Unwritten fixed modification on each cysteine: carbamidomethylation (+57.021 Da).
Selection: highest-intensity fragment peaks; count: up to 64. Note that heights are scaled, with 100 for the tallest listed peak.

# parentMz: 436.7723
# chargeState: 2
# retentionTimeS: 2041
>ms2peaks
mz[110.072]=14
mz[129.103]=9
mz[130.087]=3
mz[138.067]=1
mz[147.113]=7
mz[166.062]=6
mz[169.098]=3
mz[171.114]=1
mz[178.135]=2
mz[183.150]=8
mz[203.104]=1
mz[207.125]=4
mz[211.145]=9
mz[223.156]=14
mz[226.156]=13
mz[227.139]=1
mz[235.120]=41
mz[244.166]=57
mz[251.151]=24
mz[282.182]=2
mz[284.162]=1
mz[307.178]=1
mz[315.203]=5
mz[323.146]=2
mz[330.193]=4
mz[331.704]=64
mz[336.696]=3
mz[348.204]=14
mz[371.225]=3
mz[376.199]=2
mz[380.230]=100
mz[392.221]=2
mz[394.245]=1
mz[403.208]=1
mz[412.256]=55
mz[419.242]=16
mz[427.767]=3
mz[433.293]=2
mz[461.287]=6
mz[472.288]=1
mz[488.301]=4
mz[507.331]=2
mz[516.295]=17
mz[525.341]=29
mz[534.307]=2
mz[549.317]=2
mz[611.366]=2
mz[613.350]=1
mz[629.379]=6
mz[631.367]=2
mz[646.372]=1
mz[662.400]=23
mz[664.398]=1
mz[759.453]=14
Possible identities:
1. IPHLPAPK (confident, 99%)
Formula: C42H69N11O9
Calculated monoisotopic mass: 871.5280 Da
Cleavages seen: 7 of 7
Measured neutral mass: 871.530 Da
Order not fixed by the main ion series: none
Ion assignments: y7++ = 380.230, y6++ = 331.704, y2 = 244.166, y4 = 412.256, int PH = 235.120, y5 = 525.341, int HL = 251.151, y6 = 662.400, int PHLPA = 516.295, int HLPA = 419.242, int HL-CO = 223.156, b3 = 348.204, immonium H = 110.072, y7 = 759.453, y2-H2O = 226.156, b2 = 211.145, y1-H2O = 129.103, a2 = 183.150, y1 = 147.113, b6 = 629.379, b4 = 461.287, y3 = 315.203, int PH-CO = 207.125, b3-H2O = 330.193, y1-NH3 = 130.087, prec-H2O++ = 427.767, int PA = 169.098, b6-H2O = 611.366, int LPA = 282.182, a4 = 433.293, y2-NH3 = 227.139, int PHLPAP = 613.350, y4-H2O = 394.245

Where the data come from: The sample was taken from Homo sapiens. The fragments were produced by HCD.